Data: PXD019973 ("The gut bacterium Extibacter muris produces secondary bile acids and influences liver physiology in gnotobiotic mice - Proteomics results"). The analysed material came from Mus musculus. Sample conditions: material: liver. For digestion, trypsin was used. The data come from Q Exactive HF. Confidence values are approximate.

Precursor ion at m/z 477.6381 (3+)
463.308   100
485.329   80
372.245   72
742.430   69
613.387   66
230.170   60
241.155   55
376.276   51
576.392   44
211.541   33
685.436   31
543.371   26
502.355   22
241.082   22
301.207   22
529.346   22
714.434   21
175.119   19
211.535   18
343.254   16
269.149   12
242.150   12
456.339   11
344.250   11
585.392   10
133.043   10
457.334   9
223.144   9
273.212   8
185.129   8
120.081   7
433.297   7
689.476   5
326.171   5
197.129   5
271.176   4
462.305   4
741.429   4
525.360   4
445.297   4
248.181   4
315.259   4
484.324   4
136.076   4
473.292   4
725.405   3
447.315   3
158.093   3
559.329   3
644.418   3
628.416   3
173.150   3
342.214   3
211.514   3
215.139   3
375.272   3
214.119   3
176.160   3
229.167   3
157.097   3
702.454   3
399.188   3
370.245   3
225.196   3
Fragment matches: {"y(1) +K[TMT6plex]": 376.276, "y(2) +S": 463.308, "y(3) +L": 576.392, "y(4) +L": 689.476, "b(1) +[TMT6plex]-A": 301.207, "b(2) +A": 372.245, "b(3) +L": 485.329, "b(4) +Q": 613.387, "b(5) +E": 742.430, "y(2)-H2O": 445.297, "b(5)-NH3": 725.405, "a(1)": 273.212, "a(2)": 344.250, "a(3)": 457.334, "a(4)": 585.392, "a(5)": 714.434, "int AL": 185.129, "int LQ": 242.150, "whole tag": 230.170}
Top candidate: [TMT6plex]-AALQELLSK[TMT6plex] - 0.99
Mods: a TMT 6/10/11-plex tag on the N-terminus and a TMT 6/10/11-plex tag on K9
Calculated monoisotopic mass: 1429.8910 Da
Error: +1.0 ppm
Share of listed intensity explained: 61%
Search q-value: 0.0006
Protein: Small ribosomal subunit protein eS25 (Rps25, P62852)
Measured neutral mass: 1429.892 Da
Residues whose order the peaks leave open: none